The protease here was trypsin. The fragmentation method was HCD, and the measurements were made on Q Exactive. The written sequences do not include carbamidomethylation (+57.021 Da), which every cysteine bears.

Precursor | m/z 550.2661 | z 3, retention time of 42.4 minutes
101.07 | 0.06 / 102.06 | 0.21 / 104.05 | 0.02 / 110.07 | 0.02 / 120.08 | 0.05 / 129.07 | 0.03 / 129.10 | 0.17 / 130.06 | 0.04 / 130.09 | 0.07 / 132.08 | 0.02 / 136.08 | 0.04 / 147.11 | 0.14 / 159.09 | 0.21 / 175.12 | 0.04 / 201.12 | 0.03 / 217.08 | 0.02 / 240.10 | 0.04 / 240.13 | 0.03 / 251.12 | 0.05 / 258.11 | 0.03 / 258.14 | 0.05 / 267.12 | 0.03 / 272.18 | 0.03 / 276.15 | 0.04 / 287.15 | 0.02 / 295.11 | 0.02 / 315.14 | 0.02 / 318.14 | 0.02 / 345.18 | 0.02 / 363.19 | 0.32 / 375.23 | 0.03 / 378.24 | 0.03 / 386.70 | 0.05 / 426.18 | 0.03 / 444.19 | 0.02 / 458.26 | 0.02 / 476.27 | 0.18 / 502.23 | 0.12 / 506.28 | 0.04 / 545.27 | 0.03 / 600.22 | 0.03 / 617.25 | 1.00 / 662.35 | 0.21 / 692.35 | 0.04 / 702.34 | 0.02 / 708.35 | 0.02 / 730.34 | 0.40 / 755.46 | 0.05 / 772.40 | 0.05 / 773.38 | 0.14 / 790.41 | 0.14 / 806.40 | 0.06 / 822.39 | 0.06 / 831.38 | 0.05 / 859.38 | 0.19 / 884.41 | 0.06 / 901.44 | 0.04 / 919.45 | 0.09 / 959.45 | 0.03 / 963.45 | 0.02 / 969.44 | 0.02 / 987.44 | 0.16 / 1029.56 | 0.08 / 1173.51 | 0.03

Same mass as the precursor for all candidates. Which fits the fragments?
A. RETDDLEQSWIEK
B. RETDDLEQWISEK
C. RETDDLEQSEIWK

Option B. b and y ions with a match: 10 for A, 13 for B and 9 for C.

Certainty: 99%
Peak identities:
  101.07 imm. Q
  102.06 imm. E
  129.10 y(1)-H2O
  130.09 y(1)-NH3
  147.11 y(1)
  159.09 imm. W
  201.12 IS internal
  217.08 TD internal
  240.10 EQ-H2O internal
  258.11 EQ internal
  258.14 y(2)-H2O
  276.15 y(2)
  287.15 QW-CO internal
  315.14 QW internal
  345.18 y(3)-H2O
  363.19 y(3)
  386.70 y(6)-H2O++
  426.18 EQW-H2O internal
  444.19 EQW internal
  458.26 y(4)-H2O
  476.27 y(4)
  502.23 b(4)
  600.22 b(5)-NH3
  617.25 b(5)
  662.35 y(5)
  702.34 a(6)
  730.34 b(6)
  772.40 y(6)-H2O
  773.38 y(6)-NH3
  790.41 y(6)
  831.38 a(7)
  859.38 b(7)
  901.44 y(7)-H2O
  919.45 y(7)
  959.45 a(8)
  987.44 b(8)
  1173.51 b(9)
Probable second peptide in the scan: M[+15.9949]FNWMVTR (2+, m/z 550.75): y(1) 175.12, b(2) 295.11, y(3) 375.23, y(4) 506.28, y(5) 692.35, y(6) 806.40